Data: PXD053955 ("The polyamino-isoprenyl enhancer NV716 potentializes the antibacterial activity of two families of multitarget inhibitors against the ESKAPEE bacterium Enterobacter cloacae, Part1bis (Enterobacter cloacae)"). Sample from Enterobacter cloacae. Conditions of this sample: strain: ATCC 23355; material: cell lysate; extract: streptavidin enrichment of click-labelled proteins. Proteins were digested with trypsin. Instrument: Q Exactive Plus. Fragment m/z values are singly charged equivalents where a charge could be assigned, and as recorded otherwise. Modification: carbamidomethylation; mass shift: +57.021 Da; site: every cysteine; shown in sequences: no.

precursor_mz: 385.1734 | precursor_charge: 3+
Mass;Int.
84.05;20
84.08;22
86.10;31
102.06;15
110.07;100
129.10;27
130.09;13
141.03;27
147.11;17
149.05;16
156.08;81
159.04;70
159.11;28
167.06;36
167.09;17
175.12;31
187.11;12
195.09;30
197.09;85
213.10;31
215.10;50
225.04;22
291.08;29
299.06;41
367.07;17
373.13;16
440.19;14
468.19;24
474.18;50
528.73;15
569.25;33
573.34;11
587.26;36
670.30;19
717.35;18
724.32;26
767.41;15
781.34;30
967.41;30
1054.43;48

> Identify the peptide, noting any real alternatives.
VSGEGHITCGH
Probability correct: 99%

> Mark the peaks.
156.08 -> y1, 213.10 -> y2, 373.13 -> y3, 474.18 -> y4, 587.26 -> y5, 724.32 -> y6, 781.34 -> y7, 967.41 -> y9, 1054.43 -> y10, 187.11 -> b2, 195.09 -> y2-H2O, 569.25 -> y5-H2O, 159.11 -> a2, 84.05 -> immonium E-H2O, 86.10 -> immonium L/I, 102.06 -> immonium E, 110.07 -> immonium H